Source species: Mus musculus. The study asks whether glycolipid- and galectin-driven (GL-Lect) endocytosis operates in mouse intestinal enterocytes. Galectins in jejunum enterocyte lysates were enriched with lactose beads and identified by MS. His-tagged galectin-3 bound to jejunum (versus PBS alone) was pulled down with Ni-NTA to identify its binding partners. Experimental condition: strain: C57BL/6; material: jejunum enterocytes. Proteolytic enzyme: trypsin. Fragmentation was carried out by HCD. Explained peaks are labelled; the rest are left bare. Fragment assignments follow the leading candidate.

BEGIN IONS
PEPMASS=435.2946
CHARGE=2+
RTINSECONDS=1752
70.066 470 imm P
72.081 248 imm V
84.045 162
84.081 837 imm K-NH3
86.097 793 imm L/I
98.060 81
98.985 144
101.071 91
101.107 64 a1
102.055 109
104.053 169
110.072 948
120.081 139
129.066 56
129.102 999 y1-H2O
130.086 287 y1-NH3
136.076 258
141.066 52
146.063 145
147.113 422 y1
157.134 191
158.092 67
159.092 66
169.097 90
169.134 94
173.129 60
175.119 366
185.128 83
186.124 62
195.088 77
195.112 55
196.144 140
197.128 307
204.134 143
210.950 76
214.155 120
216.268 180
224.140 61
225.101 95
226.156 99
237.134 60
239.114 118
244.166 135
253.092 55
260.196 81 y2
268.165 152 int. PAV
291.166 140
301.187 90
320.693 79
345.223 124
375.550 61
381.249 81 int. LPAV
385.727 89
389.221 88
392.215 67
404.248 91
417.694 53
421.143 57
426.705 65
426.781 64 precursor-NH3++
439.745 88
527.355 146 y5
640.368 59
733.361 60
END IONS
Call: KTLPAVLK
Certainty: moderate, 65%
Other contenders: none in contention